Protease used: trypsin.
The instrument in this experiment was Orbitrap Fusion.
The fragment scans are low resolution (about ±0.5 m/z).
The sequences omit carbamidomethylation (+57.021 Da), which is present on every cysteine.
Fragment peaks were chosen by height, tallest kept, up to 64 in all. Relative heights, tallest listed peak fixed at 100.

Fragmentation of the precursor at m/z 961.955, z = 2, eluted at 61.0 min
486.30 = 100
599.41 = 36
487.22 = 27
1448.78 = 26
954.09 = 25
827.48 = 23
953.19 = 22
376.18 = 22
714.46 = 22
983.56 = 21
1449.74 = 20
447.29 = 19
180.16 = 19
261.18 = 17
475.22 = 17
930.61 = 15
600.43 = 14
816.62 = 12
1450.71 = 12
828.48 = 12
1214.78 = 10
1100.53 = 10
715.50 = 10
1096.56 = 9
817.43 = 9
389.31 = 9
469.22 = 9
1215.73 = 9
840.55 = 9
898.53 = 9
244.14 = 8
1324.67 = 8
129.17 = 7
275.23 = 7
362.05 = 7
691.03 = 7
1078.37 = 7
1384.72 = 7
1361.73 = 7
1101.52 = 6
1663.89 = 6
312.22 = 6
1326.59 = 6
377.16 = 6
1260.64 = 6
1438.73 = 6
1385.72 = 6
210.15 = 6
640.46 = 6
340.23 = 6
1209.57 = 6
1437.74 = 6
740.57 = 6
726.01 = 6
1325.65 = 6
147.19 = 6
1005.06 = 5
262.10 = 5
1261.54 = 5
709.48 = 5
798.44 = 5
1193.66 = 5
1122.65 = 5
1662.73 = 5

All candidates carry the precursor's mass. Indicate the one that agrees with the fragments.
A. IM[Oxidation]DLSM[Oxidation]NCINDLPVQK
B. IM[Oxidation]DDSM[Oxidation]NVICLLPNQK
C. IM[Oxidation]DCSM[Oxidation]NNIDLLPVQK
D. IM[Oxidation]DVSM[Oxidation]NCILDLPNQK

D fits best.

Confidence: firm
Identified fragments: 486.30 is y4; 599.41 is y5; 487.22 is y4+i; 1448.78 is y12; 827.48 is y7; 953.19 is prec-H2O²⁺; 376.18 is b3; 714.46 is y6; 983.56 is b8; 1449.74 is y12+i; 447.29 is a4; 261.18 is b2; 475.22 is b4; 600.43 is y5+i; 828.48 is y7+i; 1214.78 is y10; 1100.53 is y9; 715.50 is y6+i; 1096.56 is b9; 389.31 is y3; 469.22 is y4-NH3; 1215.73 is y10+i; 244.14 is b2-NH3; 1324.67 is b11; 129.17 is y1-H2O; 275.23 is y2; 1078.37 is b9-H2O; 1361.73 is y11; 1101.52 is y9+i; 1663.89 is y14+i; 377.16 is b3+i; 1438.73 is b12+i; 1209.57 is b10; 1437.74 is b12; 1325.65 is b11+i; 147.19 is y1; 709.48 is b6; 1662.73 is y14